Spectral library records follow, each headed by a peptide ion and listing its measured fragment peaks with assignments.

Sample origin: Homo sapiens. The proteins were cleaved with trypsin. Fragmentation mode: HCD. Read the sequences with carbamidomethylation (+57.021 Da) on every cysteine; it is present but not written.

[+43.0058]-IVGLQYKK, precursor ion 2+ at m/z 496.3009
70.066: 4
72.081: 21 imm V
84.081: 11 imm K-NH3
86.097: 36 imm L/I
101.071: 4 imm Q
129.102: 100 a1
130.086: 13 y1-NH3
147.113: 20 y1
157.097: 47 b1
173.056: 7
185.165: 16
186.124: 11
213.160: 6
256.165: 8 b2
260.198: 5
275.209: 5 y2
292.166: 5 internal YK
294.181: 7
299.172: 6 internal GLQ
313.187: 9 b3
353.110: 6
404.230: 5
405.215: 5 internal LQY
418.257: 7 y7++
422.241: 5
424.183: 4
438.272: 8 y3
474.798: 11
475.297: 14
475.791: 4
488.286: 5
521.309: 14
536.348: 4
566.332: 7 y4
620.383: 6
665.389: 7
679.412: 5 y5
736.435: 36 y6
764.456: 9
835.504: 19 y7
Probability correct: 99%

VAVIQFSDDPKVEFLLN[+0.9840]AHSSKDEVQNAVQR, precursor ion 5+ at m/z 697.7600
242.150: 53 internal IQ
270.180: 65 b3
308.172: 15
321.123: 14
341.218: 15 internal VIQ
402.246: 14 y3
407.239: 14
415.748: 100
473.287: 16 y4
523.600: 32 y14+++
575.210: 17
587.328: 56 y5
593.214: 12
628.331: 16 y11-H2O++
637.330: 12 y11++
715.385: 51 y6
744.615: 17
744.874: 13
749.379: 40 y13++
772.132: 29
772.384: 29
784.898: 41 y14++
830.496: 57
837.442: 74 y22+++
842.406: 79 y15++
898.957: 51 y16++
914.789: 14
943.135: 31 y25+++
943.480: 59 y8
943.801: 26
955.487: 16 y17++
992.159: 62 y26+++
1029.173: 26
1029.506: 55
1034.837: 16 y27+++
1058.518: 28 y9
1064.579: 12
1093.541: 35 y19++
1143.589: 12
1255.660: 17 y22++
Probability correct: 99%

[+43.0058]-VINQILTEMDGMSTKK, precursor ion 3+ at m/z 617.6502
101.071: 11 imm Q
115.087: 100 a1
129.102: 13 y1-H2O
132.077: 16
143.082: 55 b1
185.165: 32
211.144: 11
213.160: 11
214.155: 12
226.082: 19
228.134: 15 internal IN
243.109: 68 internal NQ
256.166: 9 b2
339.166: 19
356.193: 74 internal INQ
412.322: 14
414.328: 10
430.332: 14
432.338: 11
448.342: 16
450.348: 17
463.287: 13 y4
469.277: 16 internal INQI
563.375: 34
564.256: 12 y10++
581.385: 66
599.396: 89
620.800: 13 y11++
651.348: 34 y6
677.342: 9 y12++
689.357: 11
732.860: 15 y13-NH3++
766.375: 25 y7
798.391: 23 y14++
854.932: 11 y15++
897.416: 31 y8
1026.458: 27 y9
1127.506: 66 y10
1240.591: 61 y11
1353.676: 20 y12
Probability correct: 99%